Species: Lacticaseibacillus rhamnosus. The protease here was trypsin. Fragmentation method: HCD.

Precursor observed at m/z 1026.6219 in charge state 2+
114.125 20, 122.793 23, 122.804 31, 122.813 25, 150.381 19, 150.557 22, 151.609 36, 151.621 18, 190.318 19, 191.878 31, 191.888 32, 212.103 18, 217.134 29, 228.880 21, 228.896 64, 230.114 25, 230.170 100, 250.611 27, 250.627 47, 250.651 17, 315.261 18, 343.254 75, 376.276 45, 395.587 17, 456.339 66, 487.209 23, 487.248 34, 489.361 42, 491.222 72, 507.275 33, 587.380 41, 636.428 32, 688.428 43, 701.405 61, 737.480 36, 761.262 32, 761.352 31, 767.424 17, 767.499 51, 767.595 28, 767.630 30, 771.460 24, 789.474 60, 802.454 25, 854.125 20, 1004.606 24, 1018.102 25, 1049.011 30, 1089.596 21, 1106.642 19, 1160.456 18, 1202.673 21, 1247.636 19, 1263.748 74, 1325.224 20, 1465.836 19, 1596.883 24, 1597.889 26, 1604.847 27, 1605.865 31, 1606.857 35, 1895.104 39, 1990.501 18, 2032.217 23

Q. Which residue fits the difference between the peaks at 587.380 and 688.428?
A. Subtraction gives 101.048, which matches the residue mass of threonine (T) (101.048).

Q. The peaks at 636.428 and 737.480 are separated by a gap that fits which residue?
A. The residue mass of threonine (T) is 101.048, which matches the gap of 101.052.

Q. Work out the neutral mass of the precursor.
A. 2051.229 Da = 2 × (m/z − 1.00728).

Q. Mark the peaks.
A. y1 at 376.276 | y2 at 489.361 | y3 at 636.428 | y4 at 737.480 | y9 at 1263.748 | y11 at 1465.836 | y12 at 1596.883 | b1 at 343.254 | b2 at 456.339 | b3 at 587.380 | b4 at 688.428 | b5 at 789.474 | b9 at 1202.673 | b5-H2O at 771.460 | a1 at 315.261 | p-NH3++ at 1018.102 | tag ion at 230.170 | y12 iso1 at 1597.889

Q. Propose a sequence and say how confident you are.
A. [TMT6plex]-LIMTTPTTNLTFIK[TMT6plex] - highly likely

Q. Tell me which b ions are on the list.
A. b1, b2, b3, b4, b5 and b9.

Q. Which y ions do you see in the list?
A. y1, y2, y3, y4, y9, y11 and y12.

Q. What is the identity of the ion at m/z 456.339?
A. m/z 456.339 is labelled b2, which refers to the first 2 residues (LI), charge 1+.